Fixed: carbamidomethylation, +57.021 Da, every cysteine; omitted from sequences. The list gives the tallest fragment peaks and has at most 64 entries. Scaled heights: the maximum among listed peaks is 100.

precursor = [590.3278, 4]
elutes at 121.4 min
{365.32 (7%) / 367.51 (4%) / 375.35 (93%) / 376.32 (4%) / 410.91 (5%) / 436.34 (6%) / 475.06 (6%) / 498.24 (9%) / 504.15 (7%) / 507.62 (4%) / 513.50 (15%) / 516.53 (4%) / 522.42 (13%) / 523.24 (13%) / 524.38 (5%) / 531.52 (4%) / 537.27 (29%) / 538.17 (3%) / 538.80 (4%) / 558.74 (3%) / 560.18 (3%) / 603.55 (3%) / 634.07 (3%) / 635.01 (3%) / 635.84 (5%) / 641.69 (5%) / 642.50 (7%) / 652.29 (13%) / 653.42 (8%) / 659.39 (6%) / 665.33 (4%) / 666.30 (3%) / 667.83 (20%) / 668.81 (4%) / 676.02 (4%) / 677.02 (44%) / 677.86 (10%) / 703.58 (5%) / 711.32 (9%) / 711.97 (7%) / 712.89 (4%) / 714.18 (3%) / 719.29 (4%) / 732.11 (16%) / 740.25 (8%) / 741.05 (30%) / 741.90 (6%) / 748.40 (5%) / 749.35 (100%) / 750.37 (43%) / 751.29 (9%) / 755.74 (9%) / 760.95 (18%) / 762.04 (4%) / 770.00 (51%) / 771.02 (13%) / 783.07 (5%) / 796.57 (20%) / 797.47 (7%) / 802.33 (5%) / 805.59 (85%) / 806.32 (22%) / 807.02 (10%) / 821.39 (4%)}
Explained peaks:
365.32,y3+ +PLK[+8.0142]
436.34,y4+ +A
523.24,y5+ +S
652.29,y6+ +E
749.35,y7+ +P
375.35,y7++
677.02,b11++
770.00,b12++ +W
805.59,b13++ +A
667.83,b11-H2O++
760.95,b12-H2O++
796.57,b13-H2O++
524.38,y5+ iso1
750.37,y7+ iso1
Candidates, best first:
- ESK[+8.0142]K[+8.0142]EDLVFIFWAPESAPLK[+8.0142]: confident
Modified residues: a heavy SILAC label on K3, a heavy SILAC label on K4 and a heavy SILAC label on K20 | Molecular formula: C93[13C]18H168N18[15N]6O31 | Calculated monoisotopic mass: 2357.2733 Da | Precursor mass error: +3.7 ppm | Cleavages seen: 7 of 19 | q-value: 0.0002 | Observed mass: 2357.282 Da | Order not fixed by the main ion series: E1-F11, P18-K20

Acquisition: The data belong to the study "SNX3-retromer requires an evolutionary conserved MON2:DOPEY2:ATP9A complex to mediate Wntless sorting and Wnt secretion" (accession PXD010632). The sample material stems from Homo sapiens. The sample: strain: RPE-1; material: cell lysate; extract: GFP nanotrap immunoprecipitation; silac channels: GFP (light), GFP-SNX3 (medium), GFP-SNX12 (heavy). The digestion used trypsin. Spectra from LTQ Orbitrap Velos, fragmentation method CID. The fragment scans are low resolution (about ±0.5 m/z).